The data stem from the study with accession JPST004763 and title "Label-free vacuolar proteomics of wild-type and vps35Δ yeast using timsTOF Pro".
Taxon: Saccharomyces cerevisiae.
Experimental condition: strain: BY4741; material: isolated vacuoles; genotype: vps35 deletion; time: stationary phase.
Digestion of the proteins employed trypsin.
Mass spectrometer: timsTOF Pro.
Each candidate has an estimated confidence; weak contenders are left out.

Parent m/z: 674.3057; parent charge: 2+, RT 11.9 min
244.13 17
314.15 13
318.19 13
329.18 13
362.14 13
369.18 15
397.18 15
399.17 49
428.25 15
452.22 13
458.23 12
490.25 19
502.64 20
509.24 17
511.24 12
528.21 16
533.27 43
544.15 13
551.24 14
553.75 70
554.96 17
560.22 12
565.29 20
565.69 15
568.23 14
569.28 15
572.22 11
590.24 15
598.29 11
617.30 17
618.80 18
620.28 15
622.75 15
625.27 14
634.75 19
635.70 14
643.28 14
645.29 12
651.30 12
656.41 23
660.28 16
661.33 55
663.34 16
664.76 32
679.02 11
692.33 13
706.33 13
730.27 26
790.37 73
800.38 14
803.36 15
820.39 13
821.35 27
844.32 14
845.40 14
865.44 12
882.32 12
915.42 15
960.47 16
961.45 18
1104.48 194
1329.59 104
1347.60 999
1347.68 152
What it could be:
1. DKPWDTDDIDK (prob. 90%)
Calculated monoisotopic mass: 1346.5990 Da
Protein: KRR1 small subunit processome component (KRR1, P25586)
Location: 8-18
Residues the ladder does not order: D1-K2, P3-W4, T6-D7, D8-K11
Marked peaks:
244.13 17 b2
314.15 13 unknown
318.19 13 unknown
329.18 13 unknown
362.14 13 unknown
369.18 15 unknown
397.18 15 unknown
399.17 49 unknown
428.25 15 unknown
452.22 13 unknown
458.23 12 unknown
490.25 19 y4
502.64 20 unknown
509.24 17 unknown
511.24 12 unknown
528.21 16 unknown
533.27 43 unknown
544.15 13 unknown
551.24 14 unknown
553.75 70 unknown
554.96 17 unknown
560.22 12 unknown
565.29 20 unknown
565.69 15 unknown
568.23 14 unknown
569.28 15 unknown
572.22 11 unknown
590.24 15 unknown
598.29 11 unknown
617.30 17 unknown
618.80 18 unknown
620.28 15 unknown
622.75 15 unknown
625.27 14 b5-NH3
634.75 19 unknown
635.70 14 unknown
643.28 14 unknown
645.29 12 unknown
651.30 12 unknown
656.41 23 unknown
660.28 16 unknown
661.33 55 unknown
663.34 16 unknown
664.76 32 unknown
679.02 11 unknown
692.33 13 unknown
706.33 13 y6
730.27 26 unknown
790.37 73 unknown
800.38 14 unknown
803.36 15 y7-H2O
820.39 13 unknown
821.35 27 y7
844.32 14 unknown
845.40 14 unknown
865.44 12 unknown
882.32 12 unknown
915.42 15 unknown
960.47 16 unknown
961.45 18 unknown
1104.48 194 y9
1329.59 104 unknown
1347.60 999 prec
1347.68 152 unknown